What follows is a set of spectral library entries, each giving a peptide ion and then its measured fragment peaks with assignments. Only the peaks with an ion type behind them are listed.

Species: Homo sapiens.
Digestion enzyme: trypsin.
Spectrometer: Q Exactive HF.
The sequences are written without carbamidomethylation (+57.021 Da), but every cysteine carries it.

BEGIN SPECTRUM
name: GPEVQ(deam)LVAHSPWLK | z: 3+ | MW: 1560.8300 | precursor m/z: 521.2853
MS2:
110.072:539[immonium H] 127.087:999[a2] 129.102:363[y1-H2O] 130.086:313[y1-NH3] 147.113:371[y1] 155.081:700[b2]
159.091:75[immonium W] 199.107:42[internal PE-CO] 201.123:275[internal EV-CO] 211.108:98[internal EV-H2O] 215.140:111[internal Q(deam)L-CO] 227.103:145[internal PE]
229.118:284[internal EV] 243.133:109[internal Q(deam)L] 256.129:91[a3] 260.196:150[y2] 284.123:375[b3] 340.149:97[internal EVQ(deam)-H2O]
342.203:148[internal VQ(deam)L] 358.162:104[internal EVQ(deam)] 371.170:52[internal SPW] 384.214:54[y6 2+] 525.810:46[y9 2+] 543.328:347[y4]
581.322:99[y10-H2O 2+] 590.330:101[y10 2+] 630.362:322[y5] 639.862:50[y11 2+] 695.379:94[y12-H2O 2+] 704.385:98[y12 2+]
767.424:297[y6] 838.456:442[y7] 937.535:238[y8] 1019.524:42[b10] 1050.610:103[y9] 1179.650:49[y10]
END SPECTRUM
How sure: 0.99

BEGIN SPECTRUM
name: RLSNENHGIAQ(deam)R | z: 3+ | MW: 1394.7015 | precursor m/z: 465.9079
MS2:
102.056:58[immonium E] 110.072:826[immonium H] 158.092:109[y1-NH3] 175.119:372[y1] 341.686:89[y6 2+] 375.200:254[y3]
417.692:67[b7-NH3 2+] 471.265:71[b4] 488.278:188[y4] 545.304:999[y5] 572.313:102[a5] 600.310:331[b5]
682.360:63[y6] 714.354:566[b6]
END SPECTRUM
How sure: 0.98